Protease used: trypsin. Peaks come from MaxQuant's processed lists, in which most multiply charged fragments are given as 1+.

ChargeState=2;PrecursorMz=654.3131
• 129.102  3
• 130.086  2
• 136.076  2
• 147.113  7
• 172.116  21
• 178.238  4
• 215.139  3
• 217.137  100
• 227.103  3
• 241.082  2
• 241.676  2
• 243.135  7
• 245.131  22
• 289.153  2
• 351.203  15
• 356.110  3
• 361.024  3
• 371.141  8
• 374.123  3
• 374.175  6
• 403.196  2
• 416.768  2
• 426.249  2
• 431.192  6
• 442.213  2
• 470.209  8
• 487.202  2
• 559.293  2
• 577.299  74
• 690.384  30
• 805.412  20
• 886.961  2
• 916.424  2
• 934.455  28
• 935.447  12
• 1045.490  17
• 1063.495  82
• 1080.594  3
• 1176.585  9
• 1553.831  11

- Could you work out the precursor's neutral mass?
  1306.612 Da. Working: subtract the proton mass 1.00728 from the m/z, then multiply by 2.

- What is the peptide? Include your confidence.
  MLEEDLPEGFK (0.99)

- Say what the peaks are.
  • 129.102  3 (y1-H2O)
• 130.086  2 (y1-NH3)
• 136.076  2 (?)
• 147.113  7 (y1)
• 172.116  21 (?)
• 178.238  4 (?)
• 215.139  3 (internal-LE-CO)
• 217.137  100 (a2)
• 227.103  3 (internal-PE)
• 241.082  2 (?)
• 241.676  2 (?)
• 243.135  7 (internal-LE)
• 245.131  22 (b2)
• 289.153  2 (y5++)
• 351.203  15 (y3)
• 356.110  3 (internal-EED-H2O)
• 361.024  3 (?)
• 371.141  8 (?)
• 374.123  3 (internal-EED)
• 374.175  6 (b3)
• 403.196  2 (?)
• 416.768  2 (?)
• 426.249  2 (?)
• 431.192  6 (internal-PEGF)
• 442.213  2 (?)
• 470.209  8 (?)
• 487.202  2 (internal-LEED)
• 559.293  2 (y5-H2O)
• 577.299  74 (y5)
• 690.384  30 (y6)
• 805.412  20 (y7)
• 886.961  2 (?)
• 916.424  2 (?)
• 934.455  28 (y8)
• 935.447  12 (?)
• 1045.490  17 (y9-H2O)
• 1063.495  82 (y9)
• 1080.594  3 (?)
• 1176.585  9 (y10)
• 1553.831  11 (?)

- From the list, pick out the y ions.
  y1, y3, y5, y6, y7, y8, y9 and y10.